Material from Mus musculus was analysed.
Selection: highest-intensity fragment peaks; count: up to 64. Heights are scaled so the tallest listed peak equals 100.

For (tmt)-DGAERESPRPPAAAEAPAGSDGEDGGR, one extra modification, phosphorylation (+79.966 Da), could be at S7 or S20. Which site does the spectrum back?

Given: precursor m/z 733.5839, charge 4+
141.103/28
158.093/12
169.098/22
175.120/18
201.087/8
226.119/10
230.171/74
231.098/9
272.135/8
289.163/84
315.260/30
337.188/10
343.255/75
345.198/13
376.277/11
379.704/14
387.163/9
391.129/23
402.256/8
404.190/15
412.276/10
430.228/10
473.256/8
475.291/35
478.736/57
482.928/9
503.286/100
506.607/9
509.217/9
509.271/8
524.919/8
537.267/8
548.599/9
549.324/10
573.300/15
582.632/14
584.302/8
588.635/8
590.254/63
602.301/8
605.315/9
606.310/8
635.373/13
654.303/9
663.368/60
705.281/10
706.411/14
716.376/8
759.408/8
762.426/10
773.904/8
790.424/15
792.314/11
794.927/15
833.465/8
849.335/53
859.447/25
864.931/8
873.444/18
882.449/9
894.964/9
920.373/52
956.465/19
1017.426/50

It is on S7, making the peptide (tmt)-DGAERES(ph)PRPPAAAEAPAGSDGEDGGR. Take y9 at 849.335, y10 at 920.373 and y11 at 1017.426: this evidence fits S7 and not S20.

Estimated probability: 99%
Fragment assignments: 141.103: internal PA-CO, 158.093: y1-NH3, 169.098: internal PA, 175.120: y1, 201.087: internal AE, 226.119: internal PAG, 230.171: intact tag, 272.135: y3-NH3, 289.163: y3, 337.188: internal PPAA, 345.198: b1, 379.704: b5++, 387.163: y4-NH3, 404.190: y4, 473.256: b3, 478.736: b7-H3PO4++, 509.217: y11++, 524.919: b12+++, 537.267: internal PPAAAE, 548.599: b13+++, 590.254: y6, 602.301: b4, 605.315: b9-H3PO4++, 654.303: b9++, 705.281: y7, 792.314: y8, 849.335: y9, 873.444: b15-H3PO4++, 920.373: y10, 956.465: b7-H3PO4, 1017.426: y11